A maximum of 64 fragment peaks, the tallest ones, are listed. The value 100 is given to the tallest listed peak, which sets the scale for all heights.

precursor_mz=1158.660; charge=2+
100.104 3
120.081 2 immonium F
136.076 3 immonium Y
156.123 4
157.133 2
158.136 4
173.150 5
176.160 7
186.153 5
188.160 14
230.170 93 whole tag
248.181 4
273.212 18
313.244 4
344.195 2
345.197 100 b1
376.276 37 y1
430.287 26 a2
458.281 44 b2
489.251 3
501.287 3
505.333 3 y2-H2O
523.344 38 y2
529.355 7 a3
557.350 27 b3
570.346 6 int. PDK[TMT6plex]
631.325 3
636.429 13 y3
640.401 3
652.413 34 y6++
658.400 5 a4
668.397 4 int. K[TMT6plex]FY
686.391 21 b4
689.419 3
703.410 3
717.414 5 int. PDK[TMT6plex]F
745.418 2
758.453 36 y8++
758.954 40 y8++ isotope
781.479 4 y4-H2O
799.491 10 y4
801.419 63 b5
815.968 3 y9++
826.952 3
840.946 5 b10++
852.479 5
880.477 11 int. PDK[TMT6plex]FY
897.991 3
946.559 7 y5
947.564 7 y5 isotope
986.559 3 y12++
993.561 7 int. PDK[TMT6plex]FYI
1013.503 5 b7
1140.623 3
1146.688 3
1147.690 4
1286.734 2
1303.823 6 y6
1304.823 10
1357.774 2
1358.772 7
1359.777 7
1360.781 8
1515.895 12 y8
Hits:
1. [TMT6plex]-DIVEDPDK[TMT6plex]FYIFK[TMT6plex] (secure)
PTMs: a TMT 6/10/11-plex tag on the N-terminus, a TMT 6/10/11-plex tag on K8 and a TMT 6/10/11-plex tag on K13; Monoisotopic mass: 2315.3022 Da; Share of listed intensity explained: 82%; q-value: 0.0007; Protein match: Sarcalumenin (Srl, Q7TQ48); Location: 369-381; Precursor neutral mass: 2315.305 Da

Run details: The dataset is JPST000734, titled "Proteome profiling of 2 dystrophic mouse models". Sample source (organism): Mus musculus. The sample: strain: C57BL/6 background; material: tibialis anterior muscle; health: mixed: healthy and Duchenne muscular dystrophy models; time: 16 weeks of age; multiplexed genotypes: wild type, mdx, mdx52 (3 mice each); fraction: IEF fraction 28. The proteins underwent trypsin digestion. Instrument: Q Exactive (fragmentation by HCD).